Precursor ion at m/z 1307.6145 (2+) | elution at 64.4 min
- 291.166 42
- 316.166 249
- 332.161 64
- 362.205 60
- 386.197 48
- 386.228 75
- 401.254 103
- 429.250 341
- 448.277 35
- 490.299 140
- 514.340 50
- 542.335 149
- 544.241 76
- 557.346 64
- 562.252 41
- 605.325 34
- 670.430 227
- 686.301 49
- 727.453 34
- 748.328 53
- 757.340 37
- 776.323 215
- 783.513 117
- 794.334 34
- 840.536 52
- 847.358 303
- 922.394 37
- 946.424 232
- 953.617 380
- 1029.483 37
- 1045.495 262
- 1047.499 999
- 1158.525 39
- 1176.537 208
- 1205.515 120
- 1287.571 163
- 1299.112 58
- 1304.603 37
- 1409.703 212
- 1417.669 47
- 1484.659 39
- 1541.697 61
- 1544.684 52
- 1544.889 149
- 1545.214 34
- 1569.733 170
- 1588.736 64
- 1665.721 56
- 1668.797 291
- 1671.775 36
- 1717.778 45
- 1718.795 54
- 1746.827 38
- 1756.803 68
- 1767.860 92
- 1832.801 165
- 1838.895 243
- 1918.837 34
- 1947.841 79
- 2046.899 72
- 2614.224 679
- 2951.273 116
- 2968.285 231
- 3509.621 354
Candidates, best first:
#1 STAESYHAVVC[Carbamidomethyl]PENLMETFTTVK | 90%
Mods: carbamidomethylation on C11; Theoretical neutral mass: 2613.2091 Da; Error: +2.0 ppm; Explained intensity: 34%; Bonds covered: 7 of 22; Observed mass: 2613.214 Da
Peak identities:
  448.277 y4
  748.328 a7
  776.323 b7
  847.358 b8
  946.424 b9
  1045.495 b10
  1205.515 b11
  1299.112 precursor-NH3++
  1409.703 y12
  1569.733 y13
  1668.797 y14
  1767.860 y15
  1838.895 y16
  1918.837 b17
  2614.224 precursor

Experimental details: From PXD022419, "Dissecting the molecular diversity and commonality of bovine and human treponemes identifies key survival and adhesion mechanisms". Conditions of this sample: organism: Treponema phagedenis; material: cell pellet. The protease used was trypsin. Acquisition instrument: Q Exactive.